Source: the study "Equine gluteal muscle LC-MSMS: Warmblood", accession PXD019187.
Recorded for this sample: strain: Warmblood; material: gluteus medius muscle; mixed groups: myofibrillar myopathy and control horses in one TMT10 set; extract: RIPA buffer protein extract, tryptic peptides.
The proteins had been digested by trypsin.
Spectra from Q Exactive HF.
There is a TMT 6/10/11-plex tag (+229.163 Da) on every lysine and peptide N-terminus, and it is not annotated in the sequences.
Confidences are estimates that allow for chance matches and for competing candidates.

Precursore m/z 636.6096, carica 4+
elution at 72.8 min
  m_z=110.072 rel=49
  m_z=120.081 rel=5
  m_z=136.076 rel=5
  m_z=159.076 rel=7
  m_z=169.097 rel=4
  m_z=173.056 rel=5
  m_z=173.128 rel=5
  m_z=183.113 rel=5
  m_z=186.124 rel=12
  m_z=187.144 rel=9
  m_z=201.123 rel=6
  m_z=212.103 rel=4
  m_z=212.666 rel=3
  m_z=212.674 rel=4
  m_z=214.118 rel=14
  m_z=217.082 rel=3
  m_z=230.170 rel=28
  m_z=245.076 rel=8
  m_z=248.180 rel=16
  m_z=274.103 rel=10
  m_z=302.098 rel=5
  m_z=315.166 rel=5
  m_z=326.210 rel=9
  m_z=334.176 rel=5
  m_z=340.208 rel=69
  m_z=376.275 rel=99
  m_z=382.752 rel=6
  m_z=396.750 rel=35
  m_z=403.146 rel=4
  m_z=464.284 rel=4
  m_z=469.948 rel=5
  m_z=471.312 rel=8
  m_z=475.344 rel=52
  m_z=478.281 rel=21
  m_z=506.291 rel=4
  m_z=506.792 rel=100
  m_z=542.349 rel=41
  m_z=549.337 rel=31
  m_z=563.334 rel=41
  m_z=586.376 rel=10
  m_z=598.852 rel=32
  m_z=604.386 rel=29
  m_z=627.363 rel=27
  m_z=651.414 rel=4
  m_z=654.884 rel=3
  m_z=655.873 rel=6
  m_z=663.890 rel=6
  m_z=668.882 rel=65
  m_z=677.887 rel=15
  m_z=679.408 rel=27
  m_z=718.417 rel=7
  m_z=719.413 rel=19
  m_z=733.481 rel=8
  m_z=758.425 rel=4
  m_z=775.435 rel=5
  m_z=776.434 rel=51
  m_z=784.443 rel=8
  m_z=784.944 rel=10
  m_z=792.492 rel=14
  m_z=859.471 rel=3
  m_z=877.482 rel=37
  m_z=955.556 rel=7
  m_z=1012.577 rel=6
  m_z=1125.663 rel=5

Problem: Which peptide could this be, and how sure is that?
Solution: AGLAHLYGIAGTVNVTGDEVK
Confidence: confident

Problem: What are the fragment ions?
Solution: H immonium = 110.07, Y immonium = 136.08, internal GT = 159.08, internal GD = 173.06, internal TV-CO = 173.13, internal TV-H2O = 183.11, internal VN-CO = 186.12, internal TV = 201.12, internal VN = 214.12, internal DE-CO = 217.08, whole tag = 230.17, internal DE = 245.08, internal TGD = 274.10, internal GDE = 302.10, internal TVN = 315.17, internal LYG = 334.18, b5²⁺ = 340.21, y1 = 376.28, b6²⁺ = 396.75, internal TGDE = 403.15, b3 = 471.31, y2 = 475.34, b7²⁺ = 478.28, b8²⁺ = 506.79, b4 = 542.35, b9²⁺ = 563.33, y3-H2O = 586.38, b10²⁺ = 598.85, y3 = 604.39, b11²⁺ = 627.36, a5 = 651.41, b12-H2O²⁺ = 668.88, b12²⁺ = 677.89, b5 = 679.41, b13-H2O²⁺ = 718.42, y4 = 719.41, y5-H2O = 758.43, b14-H2O²⁺ = 775.44, y5 = 776.43, b14²⁺ = 784.44, b14²⁺ 13C = 784.94, b6 = 792.49, y6-H2O = 859.47, y6 = 877.48, b7 = 955.56, b8 = 1012.58, b9 = 1125.66

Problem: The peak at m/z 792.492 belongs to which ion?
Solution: m/z 792.492: b6, the first 6 residues (AGLAHL), charge 1+.

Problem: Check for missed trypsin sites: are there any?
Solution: None.